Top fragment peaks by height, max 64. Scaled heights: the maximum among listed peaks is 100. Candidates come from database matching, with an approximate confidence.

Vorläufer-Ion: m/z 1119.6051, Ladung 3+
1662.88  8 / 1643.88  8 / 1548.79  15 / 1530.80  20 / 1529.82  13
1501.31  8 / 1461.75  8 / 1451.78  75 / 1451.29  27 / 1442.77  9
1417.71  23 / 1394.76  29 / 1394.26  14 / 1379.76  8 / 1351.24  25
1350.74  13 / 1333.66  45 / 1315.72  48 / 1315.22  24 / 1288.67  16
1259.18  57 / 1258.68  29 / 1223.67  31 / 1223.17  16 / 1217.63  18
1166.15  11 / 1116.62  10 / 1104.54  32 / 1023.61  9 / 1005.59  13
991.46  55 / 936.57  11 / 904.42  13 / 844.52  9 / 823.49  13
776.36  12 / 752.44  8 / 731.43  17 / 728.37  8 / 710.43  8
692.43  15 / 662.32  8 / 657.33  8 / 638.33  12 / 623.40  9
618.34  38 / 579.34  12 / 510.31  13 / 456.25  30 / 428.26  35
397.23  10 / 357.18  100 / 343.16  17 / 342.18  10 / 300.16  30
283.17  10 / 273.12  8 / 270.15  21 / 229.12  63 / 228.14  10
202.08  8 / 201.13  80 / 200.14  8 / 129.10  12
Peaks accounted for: y1-H2O 129.10, int(NI-CO) 200.14, a2 201.13, int(NS) 202.08, int(NI) 228.14, b2 229.12, int(NSA) 273.12, b3 300.16, int(AGVN) 342.18, b4 357.18, a5 428.26, b5 456.25, y6 638.33, b7 657.33, b8 728.37, b22-H2O^2+ 1116.62, y22^2+ 1223.17, y22^2+ M+1 1223.67, y23^2+ 1258.68, y23^2+ M+1 1259.18, y24^2+ 1315.22, y24^2+ M+1 1315.72, y12 1333.66, y25^2+ 1350.74, b26-H2O^2+ 1351.24, y26^2+ 1394.26, b27-H2O^2+ 1394.76, y27-NH3^2+ 1442.77, y27^2+ 1451.29, y27^2+ M+1 1451.78, y13 1461.75, y14 1548.79
Putative peptide: DIAGVNSALADVETILLLSKPENQNISSSMVK, high
PTMs: none | Chemical formula: C144H246N38O51S | Calculated mass: 3355.7545 Da | Precursor error: +11.6 ppm | Share of listed intensity explained: 65% | Residues whose order the peaks leave open: D1-I2, D11-L18, P21-I26, S27-K32

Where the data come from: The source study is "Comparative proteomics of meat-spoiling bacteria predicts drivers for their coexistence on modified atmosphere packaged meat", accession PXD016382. Conditions of this sample: material: bacterial cells; medium: meat simulation medium; time: exponential growth phase. The digest was prepared with trypsin. The instrument was Q Exactive HF-X, and the fragmentation method was HCD.